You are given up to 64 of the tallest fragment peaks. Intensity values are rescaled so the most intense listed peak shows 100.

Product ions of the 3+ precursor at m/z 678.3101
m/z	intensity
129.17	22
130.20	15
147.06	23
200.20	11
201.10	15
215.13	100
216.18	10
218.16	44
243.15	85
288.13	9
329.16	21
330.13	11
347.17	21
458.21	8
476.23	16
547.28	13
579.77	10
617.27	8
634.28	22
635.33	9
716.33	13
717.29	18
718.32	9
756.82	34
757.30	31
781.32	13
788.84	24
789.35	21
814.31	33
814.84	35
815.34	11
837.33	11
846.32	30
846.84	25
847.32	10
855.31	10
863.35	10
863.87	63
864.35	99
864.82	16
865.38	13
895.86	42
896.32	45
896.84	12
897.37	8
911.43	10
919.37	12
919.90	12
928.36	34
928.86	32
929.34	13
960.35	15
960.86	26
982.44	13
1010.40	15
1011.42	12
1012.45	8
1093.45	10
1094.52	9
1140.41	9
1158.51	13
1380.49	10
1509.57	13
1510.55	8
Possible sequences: {"IEVDTERDFFM(+15.99)SAEEAK": "99%"}
Modifications: oxidation on M11 | Precursor mass error: -0.5 ppm | Bond coverage: 12 of 16 | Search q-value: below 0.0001 | Taxon: Trichodesmium erythraeum | Residues whose order the peaks leave open: T5-F9
Peaks accounted for:
129.17	22	y1-H2O
130.20	15	unknown
147.06	23	y1
200.20	11	y2-H2O
201.10	15	y2-NH3
215.13	100	a2
216.18	10	unknown
218.16	44	y2
243.15	85	b2
288.13	9	unknown
329.16	21	y3-H2O
330.13	11	unknown
347.17	21	y3
458.21	8	y4-H2O
476.23	16	y4
547.28	13	y5
579.77	10	unknown
617.27	8	y6-NH3
634.28	22	y6
635.33	9	y6 isotope
716.33	13	unknown
717.29	18	unknown
718.32	9	unknown
756.82	34	unknown
757.30	31	unknown
781.32	13	y7
788.84	24	y13++
789.35	21	unknown
814.31	33	unknown
814.84	35	unknown
815.34	11	unknown
837.33	11	y14-H2O++
846.32	30	y14++
846.84	25	unknown
847.32	10	unknown
855.31	10	unknown
863.35	10	unknown
863.87	63	unknown
864.35	99	unknown
864.82	16	unknown
865.38	13	unknown
895.86	42	unknown
896.32	45	y15++
896.84	12	unknown
897.37	8	unknown
911.43	10	unknown
919.37	12	unknown
919.90	12	unknown
928.36	34	y8
928.86	32	unknown
929.34	13	unknown
960.35	15	unknown
960.86	26	y16++
982.44	13	unknown
1010.40	15	unknown
1011.42	12	unknown
1012.45	8	unknown
1093.45	10	unknown
1094.52	9	unknown
1140.41	9	unknown
1158.51	13	unknown
1380.49	10	unknown
1509.57	13	unknown
1510.55	8	unknown

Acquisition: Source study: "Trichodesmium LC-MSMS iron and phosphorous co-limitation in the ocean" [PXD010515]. Sample species: Trichodesmium erythraeum IMS101. Sample details: strain: IMS101. Digest: trypsin. Instrument of acquisition: Orbitrap Fusion. Fragment m/z values are accurate only to about 0.5.